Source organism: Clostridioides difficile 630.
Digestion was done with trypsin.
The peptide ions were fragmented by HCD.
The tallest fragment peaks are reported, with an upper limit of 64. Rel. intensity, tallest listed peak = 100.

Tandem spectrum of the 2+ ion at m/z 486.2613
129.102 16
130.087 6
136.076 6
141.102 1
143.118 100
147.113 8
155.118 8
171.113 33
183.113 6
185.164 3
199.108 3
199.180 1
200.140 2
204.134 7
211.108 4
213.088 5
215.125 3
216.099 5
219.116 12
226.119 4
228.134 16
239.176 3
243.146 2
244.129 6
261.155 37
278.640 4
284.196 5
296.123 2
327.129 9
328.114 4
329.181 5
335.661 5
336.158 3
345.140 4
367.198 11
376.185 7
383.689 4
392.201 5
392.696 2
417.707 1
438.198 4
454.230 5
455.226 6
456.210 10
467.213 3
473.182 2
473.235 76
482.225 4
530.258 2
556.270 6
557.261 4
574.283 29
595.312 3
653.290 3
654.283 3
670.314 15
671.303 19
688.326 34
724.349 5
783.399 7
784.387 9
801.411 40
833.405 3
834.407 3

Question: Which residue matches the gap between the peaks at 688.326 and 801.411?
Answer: Peak-to-peak difference 113.085; matches leucine or isoleucine (L/I), residue mass 113.084.

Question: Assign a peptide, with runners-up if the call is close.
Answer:
1. GILNTPDNK - 0.99

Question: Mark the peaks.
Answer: y1 147.113, y2 261.155, y3 376.185, y4 473.235, y5 574.283, y6 688.326, y7 801.411, b2 171.113, b3 284.196, y1-18 129.102, y1-17 130.087, y2-18 243.146, y2-17 244.129, y4-18 455.226, y4-17 456.210, y5-18 556.270, y5-17 557.261, y5-18^2 278.640, y6-18 670.314, y6-17 671.303, y6-18^2 335.661, y7-18 783.399, y7-17 784.387, y7-18^2 392.201, y7-17^2 392.696, a2 143.118, int(TP) 199.108, int(LN-28) 200.140, int(PD) 213.088, int(NT) 216.099, int(LN) 228.134, int(PDN) 327.129, int(LNT) 329.181
Another precursor seems to contribute: M[Oxidation]VEIDYGK/2 at m/z 485.73, with y2 204.134, y3 367.198, y4 482.225, y5 595.312, y6 724.349